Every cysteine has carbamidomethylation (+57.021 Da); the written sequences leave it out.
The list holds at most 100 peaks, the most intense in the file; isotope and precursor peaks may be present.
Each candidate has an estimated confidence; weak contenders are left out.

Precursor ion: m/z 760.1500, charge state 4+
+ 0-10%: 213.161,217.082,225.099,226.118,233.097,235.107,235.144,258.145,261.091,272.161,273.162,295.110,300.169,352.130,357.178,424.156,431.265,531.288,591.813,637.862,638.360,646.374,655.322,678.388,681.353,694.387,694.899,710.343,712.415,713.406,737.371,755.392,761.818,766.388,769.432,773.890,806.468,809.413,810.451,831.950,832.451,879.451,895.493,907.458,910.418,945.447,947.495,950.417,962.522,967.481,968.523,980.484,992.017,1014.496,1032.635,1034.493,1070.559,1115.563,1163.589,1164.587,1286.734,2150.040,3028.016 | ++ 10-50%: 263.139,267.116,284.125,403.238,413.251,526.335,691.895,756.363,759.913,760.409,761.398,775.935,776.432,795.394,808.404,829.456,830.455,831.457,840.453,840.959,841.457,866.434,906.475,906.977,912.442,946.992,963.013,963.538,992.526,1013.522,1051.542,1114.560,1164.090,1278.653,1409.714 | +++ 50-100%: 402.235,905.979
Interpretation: NKGIIWGEDTLMEYLENPKKYIPGTK (very strong, 99%)
Modifications: none
Chemical formula: C139H217N33O41S
Precursor error: +2.6 ppm
Protein's organism: Homo sapiens
Measured neutral mass: 3036.571 Da
Order not shown by the fragments: N1-G3, E16-K19, Y21-I22, P23-K26
Annotation: 402.235: y4 | 905.979: y15^2 | 840.453: y14^2 | 840.959: y14^2 M+1 | 906.475: y15^2 M+1 | 776.432: y13^2 M+1 | 775.935: y13^2 | 413.251: b4 | 1114.560: b10 | 526.335: b5 | 841.457: y14^2 M+2 | 906.977: y15^2 M+2 | 403.238: y4 M+1 | 1164.090: y20^2 M+1 | 1013.522: b9 | 226.118: b2-NH3 | 678.388: y6 | 1115.563: b10 M+1 | 637.862: y11^2 | 1164.587: y20^2 M+2 | 1163.589: y20^2 | 1070.559: y18^2 | 962.522: y16^2 | 357.178: internal LEN | 769.432: b7 | 879.451: b22^3 | 424.156: internal MEY | 806.468: y7 | 712.415: b6 | 638.360: y11^2 M+1 | 694.387: y12^2 | 300.169: b3

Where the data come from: Source organism: Homo sapiens. The sample: material: colon mucosa biopsy (sigmoid); clinical group: ulcerative colitis (non-inflamed tissue); method: nanoLC C18, Q Exactive Plus, positive DDA, label-free. Digestion protease: trypsin. Fragmentation was done with HCD.